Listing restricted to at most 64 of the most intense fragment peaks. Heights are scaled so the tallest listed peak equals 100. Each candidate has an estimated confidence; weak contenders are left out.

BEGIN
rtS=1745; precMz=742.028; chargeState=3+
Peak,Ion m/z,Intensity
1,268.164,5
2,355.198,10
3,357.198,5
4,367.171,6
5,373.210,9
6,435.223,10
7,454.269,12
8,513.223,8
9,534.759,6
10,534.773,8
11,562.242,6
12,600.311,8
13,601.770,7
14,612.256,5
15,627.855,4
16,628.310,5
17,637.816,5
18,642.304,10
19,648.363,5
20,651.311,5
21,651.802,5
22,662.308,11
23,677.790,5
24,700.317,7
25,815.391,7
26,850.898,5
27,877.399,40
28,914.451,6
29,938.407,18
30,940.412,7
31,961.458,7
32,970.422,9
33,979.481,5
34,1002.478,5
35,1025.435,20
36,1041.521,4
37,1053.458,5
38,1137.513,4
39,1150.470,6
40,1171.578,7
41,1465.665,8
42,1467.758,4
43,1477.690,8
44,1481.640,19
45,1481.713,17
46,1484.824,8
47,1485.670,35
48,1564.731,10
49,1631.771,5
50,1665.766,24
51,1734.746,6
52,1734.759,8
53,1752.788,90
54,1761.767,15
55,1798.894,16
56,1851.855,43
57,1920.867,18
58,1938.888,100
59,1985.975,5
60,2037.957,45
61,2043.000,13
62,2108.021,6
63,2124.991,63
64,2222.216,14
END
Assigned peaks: 938.41: y12 | 1025.44: y13 | 513.22: y13++ | 1477.69: y17 | 1564.73: y18 | 1665.77: y19 | 1752.79: y20 | 1851.86: y21 | 1938.89: y22 | 2037.96: y23 | 2124.99: y24 | 373.21: b4 | 600.31: b12++ | 1985.98: b23 | 2043.00: b24 | 662.31: y16-NH3++ | 1734.76: y20-H2O | 1920.87: y22-H2O | 268.16: b3-H2O | 355.20: b4-H2O | 454.27: b5-H2O | 534.77: b11-H2O++
Peptide candidates:
1) VSVSVSTSHTTISGGGSRGGGGGGY, probability 0.99
Molecular formula: C90H146N30O36
Bond coverage: 12 of 24
Taxon: Homo sapiens
Measured neutral mass: 2223.062 Da
Specificity: one end was not made by the enzyme
Residues the ladder does not order: H9-I12, G14-G23

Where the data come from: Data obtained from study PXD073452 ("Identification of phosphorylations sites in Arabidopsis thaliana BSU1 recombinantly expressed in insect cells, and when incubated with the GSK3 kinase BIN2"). The sample was sourced from Arabidopsis thaliana. The study maps in vitro phosphorylation sites of the Arabidopsis phosphatase BSU1 (Kelch domain, phosphatase domain and full-length protein) expressed in baculovirus-infected insect cells. The proteins were analysed alone (control) or after incubation with the GSK3 kinase BIN2 expressed in E. coli, with ATP and MgCl2. Proteolytic enzyme: chymotrypsin.